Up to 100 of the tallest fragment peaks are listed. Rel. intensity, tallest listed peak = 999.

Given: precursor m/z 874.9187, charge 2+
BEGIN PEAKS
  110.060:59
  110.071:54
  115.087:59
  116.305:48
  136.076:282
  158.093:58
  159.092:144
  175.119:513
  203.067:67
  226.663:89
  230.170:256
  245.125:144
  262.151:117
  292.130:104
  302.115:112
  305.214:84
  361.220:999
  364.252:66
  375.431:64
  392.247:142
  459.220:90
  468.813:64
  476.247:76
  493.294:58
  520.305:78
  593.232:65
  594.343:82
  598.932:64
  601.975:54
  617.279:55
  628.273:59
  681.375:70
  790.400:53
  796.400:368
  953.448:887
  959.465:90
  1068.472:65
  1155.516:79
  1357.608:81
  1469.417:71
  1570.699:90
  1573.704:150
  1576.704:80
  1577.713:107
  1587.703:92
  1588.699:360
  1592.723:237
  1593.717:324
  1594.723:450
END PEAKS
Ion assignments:
ion	m/z
y1	175.119
y2	262.151
y3	361.220
y4	476.247
y7	953.448
y8	1068.472
y9	1155.516
y11	1357.608
b1	392.247
b2	493.294
b3	594.343
b4	681.375
b5	796.400
b6	959.465
y1-NH3	158.093
y2-NH3	245.125
y4-NH3	459.220
a1	364.252
internal SD	203.067
internal YQ	292.130
internal WD	302.115
internal DYQW	593.232
Imm-Y	136.076
Imm-W	159.092
cleaved tag	305.214
Assignment: [+304.2071]-STTSDYQWDVSR
Confidence: 99%
Formula: C69[13C]7H114N18[15N]2O27 | Source protein: Protein LYRIC (MTDH, Q86UE4) | Position in protein: 359-370 | Observed mass: 1747.823 Da | Termini: one end was not made by the enzyme

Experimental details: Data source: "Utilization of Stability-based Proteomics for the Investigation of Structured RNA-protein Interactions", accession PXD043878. Sample from Homo sapiens. Sample details: strain: LNCaP; material: nuclear lysate. Protease: trypsin. Setup: Orbitrap Exploris 480, HCD.